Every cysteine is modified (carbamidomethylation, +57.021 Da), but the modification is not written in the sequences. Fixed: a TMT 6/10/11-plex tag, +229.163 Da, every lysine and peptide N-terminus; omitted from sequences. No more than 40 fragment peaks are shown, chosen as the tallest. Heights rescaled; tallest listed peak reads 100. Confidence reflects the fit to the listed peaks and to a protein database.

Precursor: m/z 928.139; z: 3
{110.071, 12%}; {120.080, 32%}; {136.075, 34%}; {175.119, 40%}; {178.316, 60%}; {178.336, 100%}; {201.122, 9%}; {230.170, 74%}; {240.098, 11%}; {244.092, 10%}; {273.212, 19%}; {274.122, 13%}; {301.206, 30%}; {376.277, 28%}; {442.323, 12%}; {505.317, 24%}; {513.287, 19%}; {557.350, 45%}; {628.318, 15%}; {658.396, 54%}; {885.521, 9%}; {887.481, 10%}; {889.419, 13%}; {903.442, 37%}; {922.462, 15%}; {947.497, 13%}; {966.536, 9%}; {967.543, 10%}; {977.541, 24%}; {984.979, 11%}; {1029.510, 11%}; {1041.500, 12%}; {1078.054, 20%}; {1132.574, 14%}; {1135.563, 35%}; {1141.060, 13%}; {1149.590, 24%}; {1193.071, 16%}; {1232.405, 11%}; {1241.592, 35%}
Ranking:
- APN[+0.9840]DFNLRDFNVGDYIQAVLDR, very strong, 98%
Modified residues: deamidation on N3
Share of listed intensity explained: 56%
Backbone bonds with an ion: 11 of 21
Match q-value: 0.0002
Taxon: Homo sapiens
Precursor neutral mass: 2781.395 Da
Stretches of unproven order: F5-N6, L7-V12, G13-D14, Q17-A18, V19-D21
Annotated peaks: immonium F at 120.080 | immonium Y at 136.075 | y1 at 175.119 | whole tag at 230.170 | a1 at 273.212 | b1 at 301.206 | b3 at 513.287 | b4 at 628.318 | b6 at 889.419 | b14^2 at 903.442 | precursor-NH3^3 at 922.462 | y16^2 at 947.497 | y8 at 977.541 | b15^2 at 984.979 | b16^2 at 1041.500 | y18^2 at 1078.054 | y10-NH3 at 1132.574 | y19^2 at 1135.563 | b18^2 at 1141.060 | y10 at 1149.590 | y20^2 at 1193.071 | y21^2 at 1241.592

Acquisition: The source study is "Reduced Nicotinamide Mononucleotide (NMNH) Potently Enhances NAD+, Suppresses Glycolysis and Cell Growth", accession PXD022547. This sample is of Homo sapiens origin. Recorded for this sample: material: cultured cells. Cleavage enzyme: trypsin. MS instrument: Orbitrap Fusion Lumos | fragmentation: HCD.